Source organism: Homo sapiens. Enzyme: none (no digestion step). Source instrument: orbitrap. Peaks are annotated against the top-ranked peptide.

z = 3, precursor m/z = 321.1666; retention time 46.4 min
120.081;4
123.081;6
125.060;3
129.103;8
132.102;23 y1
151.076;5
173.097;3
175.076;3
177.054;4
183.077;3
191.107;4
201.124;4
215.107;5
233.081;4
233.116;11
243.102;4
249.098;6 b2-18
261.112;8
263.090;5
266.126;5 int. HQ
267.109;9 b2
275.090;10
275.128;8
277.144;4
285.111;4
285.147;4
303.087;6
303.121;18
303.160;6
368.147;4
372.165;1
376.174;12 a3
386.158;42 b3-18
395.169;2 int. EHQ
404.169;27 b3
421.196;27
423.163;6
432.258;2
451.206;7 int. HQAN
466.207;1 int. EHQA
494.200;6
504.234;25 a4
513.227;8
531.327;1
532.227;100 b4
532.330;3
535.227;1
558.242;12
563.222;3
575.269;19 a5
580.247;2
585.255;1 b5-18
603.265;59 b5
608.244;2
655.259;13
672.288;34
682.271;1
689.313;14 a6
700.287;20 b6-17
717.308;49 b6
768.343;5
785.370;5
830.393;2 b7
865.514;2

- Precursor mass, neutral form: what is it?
  960.478 Da. Working: subtract the proton mass 1.00728 from the m/z, then multiply by 3.

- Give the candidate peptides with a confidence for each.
  - HEHQANLL (0.99)

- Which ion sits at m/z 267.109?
  Assignment for m/z 267.109: b2, i.e. the first 2 residues (HE), charge 1+.

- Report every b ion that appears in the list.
  b2, b3, b4, b5, b6 and b7.